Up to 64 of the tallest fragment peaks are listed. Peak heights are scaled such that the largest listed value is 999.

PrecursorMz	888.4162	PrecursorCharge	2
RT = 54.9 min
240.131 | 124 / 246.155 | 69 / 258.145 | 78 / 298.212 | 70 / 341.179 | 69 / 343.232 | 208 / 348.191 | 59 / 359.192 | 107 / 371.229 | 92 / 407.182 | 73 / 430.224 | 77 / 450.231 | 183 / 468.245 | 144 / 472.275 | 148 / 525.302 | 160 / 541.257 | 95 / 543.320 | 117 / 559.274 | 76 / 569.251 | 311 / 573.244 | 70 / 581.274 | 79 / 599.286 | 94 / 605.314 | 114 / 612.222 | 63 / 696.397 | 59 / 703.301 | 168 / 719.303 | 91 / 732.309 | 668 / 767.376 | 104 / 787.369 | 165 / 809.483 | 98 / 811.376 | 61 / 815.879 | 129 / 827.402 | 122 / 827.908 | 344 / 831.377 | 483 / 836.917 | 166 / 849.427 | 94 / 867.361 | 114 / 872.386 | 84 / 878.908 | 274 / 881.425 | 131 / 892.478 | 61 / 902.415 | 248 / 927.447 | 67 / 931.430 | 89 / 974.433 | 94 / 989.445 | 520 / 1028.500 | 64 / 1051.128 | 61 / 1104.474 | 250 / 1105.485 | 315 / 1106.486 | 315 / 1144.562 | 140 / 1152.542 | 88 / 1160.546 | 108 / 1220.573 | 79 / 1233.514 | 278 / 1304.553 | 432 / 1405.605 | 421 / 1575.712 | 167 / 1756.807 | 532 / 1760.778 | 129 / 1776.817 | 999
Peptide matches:
  LSGLTAEDSAVYYC[+57.0215]AR (secure, 99%)
Modifications: carbamidomethylation on C14 | Neutral mass: 1774.818 Da | Order not shown by the fragments: L1-S2, Y13-C14, A15-R16
Ions assigned:
240.131 | 124 b3-H2O / 246.155 | 69 y2 / 258.145 | 78 b3 / 298.212 | 70 ? / 341.179 | 69 ? / 343.232 | 208 a4 / 348.191 | 59 ? / 359.192 | 107 internal SGLT / 371.229 | 92 b4 / 407.182 | 73 ? / 430.224 | 77 ? / 450.231 | 183 ? / 468.245 | 144 ? / 472.275 | 148 b5 / 525.302 | 160 b6-H2O / 541.257 | 95 ? / 543.320 | 117 b6 / 559.274 | 76 ? / 569.251 | 311 y4 / 573.244 | 70 ? / 581.274 | 79 ? / 599.286 | 94 ? / 605.314 | 114 ? / 612.222 | 63 ? / 696.397 | 59 ? / 703.301 | 168 y12(2+) / 719.303 | 91 ? / 732.309 | 668 y5 / 767.376 | 104 ? / 787.369 | 165 b8 / 809.483 | 98 ? / 811.376 | 61 ? / 815.879 | 129 ? / 827.402 | 122 ? / 827.908 | 344 ? / 831.377 | 483 y6 / 836.917 | 166 ? / 849.427 | 94 ? / 867.361 | 114 ? / 872.386 | 84 ? / 878.908 | 274 ? / 881.425 | 131 ? / 892.478 | 61 ? / 902.415 | 248 y7 / 927.447 | 67 b10-H2O / 931.430 | 89 ? / 974.433 | 94 ? / 989.445 | 520 y8 / 1028.500 | 64 ? / 1051.128 | 61 ? / 1104.474 | 250 y9 / 1105.485 | 315 y9 M+1 / 1106.486 | 315 y9 M+2 / 1144.562 | 140 ? / 1152.542 | 88 ? / 1160.546 | 108 ? / 1220.573 | 79 ? / 1233.514 | 278 y10 / 1304.553 | 432 y11 / 1405.605 | 421 y12 / 1575.712 | 167 y14 / 1756.807 | 532 ? / 1760.778 | 129 ? / 1776.817 | 999 ?

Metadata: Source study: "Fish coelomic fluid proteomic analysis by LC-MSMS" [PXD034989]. Proteins were cut into peptides with trypsin. What were the spectra measured on? timsTOF Pro.